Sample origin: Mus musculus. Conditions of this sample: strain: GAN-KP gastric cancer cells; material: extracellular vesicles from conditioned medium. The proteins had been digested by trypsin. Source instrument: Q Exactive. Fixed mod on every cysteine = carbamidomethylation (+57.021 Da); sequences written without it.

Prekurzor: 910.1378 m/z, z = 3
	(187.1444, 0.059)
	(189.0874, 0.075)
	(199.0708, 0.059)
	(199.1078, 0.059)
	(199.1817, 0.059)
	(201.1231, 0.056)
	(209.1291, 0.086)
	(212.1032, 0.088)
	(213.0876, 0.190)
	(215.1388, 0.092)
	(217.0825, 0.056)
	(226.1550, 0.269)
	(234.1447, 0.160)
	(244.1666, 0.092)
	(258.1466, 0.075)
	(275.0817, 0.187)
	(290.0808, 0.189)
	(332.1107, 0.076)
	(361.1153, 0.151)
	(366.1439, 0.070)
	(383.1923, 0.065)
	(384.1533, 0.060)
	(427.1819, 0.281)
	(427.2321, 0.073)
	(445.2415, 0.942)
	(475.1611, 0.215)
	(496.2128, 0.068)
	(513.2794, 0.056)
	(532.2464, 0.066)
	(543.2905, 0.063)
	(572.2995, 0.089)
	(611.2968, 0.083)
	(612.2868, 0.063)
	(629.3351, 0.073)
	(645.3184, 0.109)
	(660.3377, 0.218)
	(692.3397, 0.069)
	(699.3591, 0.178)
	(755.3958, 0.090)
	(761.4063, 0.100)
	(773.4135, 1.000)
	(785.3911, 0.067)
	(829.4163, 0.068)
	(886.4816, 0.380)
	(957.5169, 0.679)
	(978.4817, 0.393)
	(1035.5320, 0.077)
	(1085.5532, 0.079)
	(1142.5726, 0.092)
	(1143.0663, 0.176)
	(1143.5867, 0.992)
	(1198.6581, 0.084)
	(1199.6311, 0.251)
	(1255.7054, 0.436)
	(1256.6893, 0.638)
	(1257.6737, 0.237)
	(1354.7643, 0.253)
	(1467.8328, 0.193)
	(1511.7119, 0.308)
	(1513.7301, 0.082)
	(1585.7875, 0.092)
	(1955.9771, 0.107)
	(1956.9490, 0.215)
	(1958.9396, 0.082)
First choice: KPTTTMIPDVDCLLWAIGRDPNSK
Estimated confidence: 0.90
Modified residues: only the fixed ones
Explained intensity: 58%
Protein: Glutathione reductase, mitochondrial (Gsr, P47791)
Protein positions: 295-318
Species: Mus musculus
Peak annotations:
* 773.4135 = b7+
* 1143.5867 = y10+
* 445.2415 = y4+
* 957.5169 = y9+
* 1256.6893 = y11+
* 978.4817 = y17++
* 886.4816 = y8+
* 427.1819 = int(PDVD)
* 226.1550 = b2+
* 660.3377 = b6+
* 213.0876 = int(PD)
* 1143.0663 = b20++ iso1
* 234.1447 = y2+
* 1955.9771 = b17+
* 1585.7875 = b14+
* 1142.5726 = b20++
* 572.2995 = y10++
* 212.1032 = int(PN)
* 209.1291 = b2-NH3+
* 427.2321 = y4-H2O+
* 532.2464 = int(PTTTM)
* 199.1078 = int(PT)